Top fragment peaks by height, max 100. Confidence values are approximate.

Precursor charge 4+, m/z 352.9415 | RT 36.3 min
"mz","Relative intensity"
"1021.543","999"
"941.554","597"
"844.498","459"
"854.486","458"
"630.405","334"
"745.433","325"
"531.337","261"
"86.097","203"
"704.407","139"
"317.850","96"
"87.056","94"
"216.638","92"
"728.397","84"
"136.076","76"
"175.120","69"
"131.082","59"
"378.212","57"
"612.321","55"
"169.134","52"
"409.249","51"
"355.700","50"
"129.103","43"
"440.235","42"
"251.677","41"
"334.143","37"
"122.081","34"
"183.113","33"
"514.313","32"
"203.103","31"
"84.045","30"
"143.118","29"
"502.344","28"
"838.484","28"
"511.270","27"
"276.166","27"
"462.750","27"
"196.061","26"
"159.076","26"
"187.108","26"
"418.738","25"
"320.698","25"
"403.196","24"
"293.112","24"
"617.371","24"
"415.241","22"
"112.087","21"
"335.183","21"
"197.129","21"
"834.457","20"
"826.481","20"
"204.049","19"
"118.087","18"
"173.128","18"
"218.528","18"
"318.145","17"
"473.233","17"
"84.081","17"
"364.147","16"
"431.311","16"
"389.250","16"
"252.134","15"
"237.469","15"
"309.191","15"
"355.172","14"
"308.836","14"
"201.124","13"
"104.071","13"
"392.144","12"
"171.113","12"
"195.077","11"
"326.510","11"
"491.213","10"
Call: EAYEVLSDAKKR
Confidence in the match: 90%
Modifications: none; Elemental formula: C61H101N17O21; Monoisotopic mass: 1407.7358 Da; Share of listed intensity explained: 13%; Cleavages seen: 7 of 11; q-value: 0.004; Precursor neutral mass: 1407.737 Da
Annotated peaks:
84.045  immonium E-H2O
84.081  immonium K-NH3
86.097  immonium L/I
112.087  immonium R-NH3
136.076  immonium Y
175.120  y1+
251.677  y4++
309.191  y5++
364.147  b3+
409.249  y7++
431.311  y3+
502.344  y4+
617.371  y5+
704.407  y6+

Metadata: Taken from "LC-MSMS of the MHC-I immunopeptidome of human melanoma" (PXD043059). Biological source: Homo sapiens. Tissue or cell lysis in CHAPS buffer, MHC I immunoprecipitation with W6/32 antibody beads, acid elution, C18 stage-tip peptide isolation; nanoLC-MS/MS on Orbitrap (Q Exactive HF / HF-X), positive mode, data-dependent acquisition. Conditions of this sample: extract: MHC class I immunoprecipitated peptides. Enzyme field: none; sample not digested.